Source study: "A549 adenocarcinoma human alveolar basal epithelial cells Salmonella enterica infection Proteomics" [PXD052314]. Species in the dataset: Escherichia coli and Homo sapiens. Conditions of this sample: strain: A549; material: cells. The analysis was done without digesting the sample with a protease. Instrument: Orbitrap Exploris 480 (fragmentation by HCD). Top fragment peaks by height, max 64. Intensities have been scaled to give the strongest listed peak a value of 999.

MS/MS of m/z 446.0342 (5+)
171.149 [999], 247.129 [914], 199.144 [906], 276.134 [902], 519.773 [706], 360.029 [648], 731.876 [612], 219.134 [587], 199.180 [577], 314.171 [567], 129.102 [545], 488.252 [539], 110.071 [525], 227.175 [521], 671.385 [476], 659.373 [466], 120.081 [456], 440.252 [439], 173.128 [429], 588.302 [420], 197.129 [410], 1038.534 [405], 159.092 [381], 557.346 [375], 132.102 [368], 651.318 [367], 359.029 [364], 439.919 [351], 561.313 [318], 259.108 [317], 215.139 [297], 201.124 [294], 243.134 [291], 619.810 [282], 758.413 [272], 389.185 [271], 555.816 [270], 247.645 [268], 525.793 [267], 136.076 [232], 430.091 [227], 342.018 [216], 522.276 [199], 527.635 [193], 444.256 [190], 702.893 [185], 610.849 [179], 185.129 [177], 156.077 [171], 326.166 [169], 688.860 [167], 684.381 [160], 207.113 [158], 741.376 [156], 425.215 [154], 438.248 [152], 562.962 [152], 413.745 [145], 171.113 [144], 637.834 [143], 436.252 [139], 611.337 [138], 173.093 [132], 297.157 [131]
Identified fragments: 684.381 [y(5)], 1038.534 [y(8) +PEQ], 519.773 [y(8)^2], 588.302 [y(9)^2 +H], 637.834 [y(10)^2 +V], 731.876 [y(12)^2 +ST], 488.252 [y(12)^3], 522.276 [b(6)], 651.318 [b(7) +E], 326.166 [b(7)^2], 314.171 [int(AEI)], 425.215 [int(STVH)], 110.071 [imm(H)], 120.081 [imm(F)], 136.076 [imm(Y)]
Shortlist:
1) KHGAGAEISTVHPEQYAKRF (good, 90%)
Molecular formula: C99H152N30O29
Theoretical neutral mass: 2225.1341 Da
Bonds covered: 7 of 19
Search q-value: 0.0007
Source protein: Phosphatidylinositol 5-phosphate 4-kinase type-2 gamma (PIP4K2C, Q8TBX8)
Location: 393-412
Protein's organism: Homo sapiens
Measured neutral mass: 2225.135 Da
Residues the ladder does not order: K1-A6, S9-T10, P13-Q15, Y16-F20